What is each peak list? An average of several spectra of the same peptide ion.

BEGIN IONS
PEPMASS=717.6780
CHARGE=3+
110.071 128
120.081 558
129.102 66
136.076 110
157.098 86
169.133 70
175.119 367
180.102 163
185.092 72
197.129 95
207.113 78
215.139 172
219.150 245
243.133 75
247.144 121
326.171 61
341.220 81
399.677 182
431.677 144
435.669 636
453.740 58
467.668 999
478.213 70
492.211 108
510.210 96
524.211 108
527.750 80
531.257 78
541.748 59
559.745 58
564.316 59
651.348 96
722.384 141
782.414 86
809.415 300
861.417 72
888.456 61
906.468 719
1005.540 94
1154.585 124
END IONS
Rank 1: LM[+15.9949]AGSTGFDLVVPSASFLER plus a potassium ion in place of a proton (+37.956 Da), site not determined
Match probability: 90%
From protein: Putrescine-binding periplasmic protein PotF (potF, P31133)
Protein positions: 72-91
Organism: Escherichia coli
Ions assigned: 120.081 imm(F); 175.119 y1; 197.129 b2-64; 453.740 y8^2+; 564.316 y4; 651.348 y5; 722.384 y6; 809.415 y7; 888.456 y8-18; 906.468 y8; 1005.540 y9

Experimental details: The sample derives from Escherichia coli. How were the ions fragmented? By HCD.